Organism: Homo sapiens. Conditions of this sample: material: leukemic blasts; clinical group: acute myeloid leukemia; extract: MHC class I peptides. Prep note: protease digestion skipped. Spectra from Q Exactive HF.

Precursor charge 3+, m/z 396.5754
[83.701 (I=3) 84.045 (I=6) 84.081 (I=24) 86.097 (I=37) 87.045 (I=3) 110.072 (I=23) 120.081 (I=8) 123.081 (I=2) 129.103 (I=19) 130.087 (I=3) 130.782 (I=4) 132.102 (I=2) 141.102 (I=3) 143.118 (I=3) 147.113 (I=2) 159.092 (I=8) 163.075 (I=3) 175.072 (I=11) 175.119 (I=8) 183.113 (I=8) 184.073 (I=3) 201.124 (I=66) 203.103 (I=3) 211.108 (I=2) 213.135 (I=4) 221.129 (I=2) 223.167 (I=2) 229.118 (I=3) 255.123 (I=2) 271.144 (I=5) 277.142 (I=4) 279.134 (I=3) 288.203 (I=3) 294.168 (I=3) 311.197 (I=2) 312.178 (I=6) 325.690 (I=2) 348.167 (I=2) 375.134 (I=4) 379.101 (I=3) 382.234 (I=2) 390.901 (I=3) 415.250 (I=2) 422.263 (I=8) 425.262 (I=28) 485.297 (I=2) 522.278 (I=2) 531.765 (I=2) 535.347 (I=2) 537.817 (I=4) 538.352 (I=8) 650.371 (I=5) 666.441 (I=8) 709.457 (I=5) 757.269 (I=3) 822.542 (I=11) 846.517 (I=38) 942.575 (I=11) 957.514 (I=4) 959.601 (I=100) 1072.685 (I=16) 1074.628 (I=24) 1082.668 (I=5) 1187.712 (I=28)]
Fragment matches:
132.102: y(1)
288.203: y(2)
425.262: y(3)
213.135: y(3)^2+
666.441: y(5)
822.542: y(6)
959.601: y(7)
1072.685: y(8)
229.118: b(2)
522.278: b(4)
650.371: b(5)
325.690: b(5)^2+
382.234: b(6)^2+
942.575: y(7)-17
211.108: b(2)-18
348.167: b(3)-18
201.124: a(2)
390.901: precursor-17^3+
1187.712: precursor
294.168: internal HR
422.263: internal HRK
535.347: internal LHRK
84.081: immonium K-17
86.097: immonium L/I
110.072: immonium H
Assignment: DLHRKIHRI (99%)
Modified residues: none
Formula: C52H90N20O12
Theoretical neutral mass: 1186.7047 Da
Intensity explained: 64%
Bonds covered: 8 of 8
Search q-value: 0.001
Organism: Homo sapiens